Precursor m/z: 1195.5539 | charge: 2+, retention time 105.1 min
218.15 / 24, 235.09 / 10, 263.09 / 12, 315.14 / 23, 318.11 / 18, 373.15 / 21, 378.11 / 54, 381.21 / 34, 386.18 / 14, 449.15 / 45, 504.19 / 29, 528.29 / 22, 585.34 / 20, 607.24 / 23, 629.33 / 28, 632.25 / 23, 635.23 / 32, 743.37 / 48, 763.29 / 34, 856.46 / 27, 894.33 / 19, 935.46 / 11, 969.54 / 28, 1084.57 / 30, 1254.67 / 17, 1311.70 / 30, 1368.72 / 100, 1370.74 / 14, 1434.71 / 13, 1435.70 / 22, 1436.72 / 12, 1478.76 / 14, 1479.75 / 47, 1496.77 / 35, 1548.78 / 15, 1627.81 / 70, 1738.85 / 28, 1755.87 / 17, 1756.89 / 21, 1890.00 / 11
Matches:
- MMDAWQMQGGGLDLLNTFYAK	secure
PTMs: none; Calculated monoisotopic mass: 2389.0905 Da; Matched intensity: 87%; Bonds covered: 17 of 20; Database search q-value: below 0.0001; Observed mass: 2389.093 Da; Residues the ladder does not order: G11-L12, A20-K21
Peaks accounted for:
218.15  y2
235.09  a2
263.09  b2
315.14  int WQ
318.11  int MDA
373.15  int DAW
378.11  b3
381.21  y3
386.18  int AWQ
449.15  b4
504.19  int MDAW
528.29  y4
607.24  a5
629.33  y5
635.23  b5
743.37  y6
763.29  b6
856.46  y7
894.33  b7
969.54  y8
1084.57  y9
1254.67  y11
1311.70  y12
1368.72  y13
1478.76  y14-H2O
1479.75  y14-NH3
1496.77  y14
1627.81  y15
1738.85  y16-NH3
1755.87  y16
1756.89  y16 M+1

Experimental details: The sample derives from Paracoccus denitrificans SD1. Conditions of this sample: material: cells. Digested with trypsin. Spectra were recorded on Orbitrap Exploris 480 using HCD fragmentation.